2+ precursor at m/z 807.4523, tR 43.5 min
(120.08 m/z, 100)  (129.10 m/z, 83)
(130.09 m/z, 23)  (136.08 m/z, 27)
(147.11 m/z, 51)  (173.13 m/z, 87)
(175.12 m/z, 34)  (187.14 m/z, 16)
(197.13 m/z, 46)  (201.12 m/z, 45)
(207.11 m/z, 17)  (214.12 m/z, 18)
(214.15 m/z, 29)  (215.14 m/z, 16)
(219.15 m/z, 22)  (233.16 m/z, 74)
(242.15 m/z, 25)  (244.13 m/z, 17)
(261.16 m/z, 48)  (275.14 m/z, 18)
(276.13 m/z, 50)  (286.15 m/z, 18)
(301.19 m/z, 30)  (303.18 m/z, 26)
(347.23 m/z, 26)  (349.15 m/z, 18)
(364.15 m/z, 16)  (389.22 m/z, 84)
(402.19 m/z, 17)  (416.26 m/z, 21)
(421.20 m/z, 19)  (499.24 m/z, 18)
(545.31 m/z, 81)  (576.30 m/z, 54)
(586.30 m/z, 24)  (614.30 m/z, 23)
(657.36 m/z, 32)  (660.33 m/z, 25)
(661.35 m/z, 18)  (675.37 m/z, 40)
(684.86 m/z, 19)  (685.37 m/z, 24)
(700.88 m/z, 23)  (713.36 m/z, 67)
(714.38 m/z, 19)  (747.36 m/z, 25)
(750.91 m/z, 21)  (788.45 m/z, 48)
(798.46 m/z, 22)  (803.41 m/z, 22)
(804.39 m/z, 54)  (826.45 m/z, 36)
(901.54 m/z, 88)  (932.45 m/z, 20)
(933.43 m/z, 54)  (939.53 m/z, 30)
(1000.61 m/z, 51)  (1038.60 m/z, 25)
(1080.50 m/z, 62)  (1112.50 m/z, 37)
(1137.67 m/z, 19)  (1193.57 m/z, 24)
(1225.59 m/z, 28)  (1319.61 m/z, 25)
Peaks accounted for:
147.11	y1 +K
347.23	y3 +TV
576.30	y6 +GGD
675.37	y7 +V
788.45	y8 +L
901.54	y9 +L
1000.61	y10 +V
1137.67	y11 +H
750.91	y14 2+ +TFD
215.14	b2 +IT
614.30	b5 +FDH
713.36	b6 +V
826.45	b7 +L
939.53	b8 +L
1038.60	b9 +V
684.86	b13 2+
129.10	y1-H2O
130.09	y1-NH3
657.36	y7-H2O
197.13	b2-H2O
187.14	a2
586.30	a5
685.37	a6
798.46	a7
214.12	internal VGG
364.15	internal TFD
120.08	F immonium
Candidate: ITFDHVLLVGGDTVK
Estimated confidence: 99%
Modifications: none
Chemical formula: C74H120N18O22
Error: +4.7 ppm
Cleavages seen: 11 of 14
Protein: Large ribosomal subunit protein bL21 (rplU, B0MCC4)
Residues: 33-47
Observed mass: 1612.890 Da

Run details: Species in the dataset: Anaerostipes caccae and Pseudoramibacter alactolyticus. Sample conditions: material: cells; time: mid-exponential phase. The proteins underwent trypsin digestion. The fragmentation method was HCD, and the measurements were made on Q Exactive.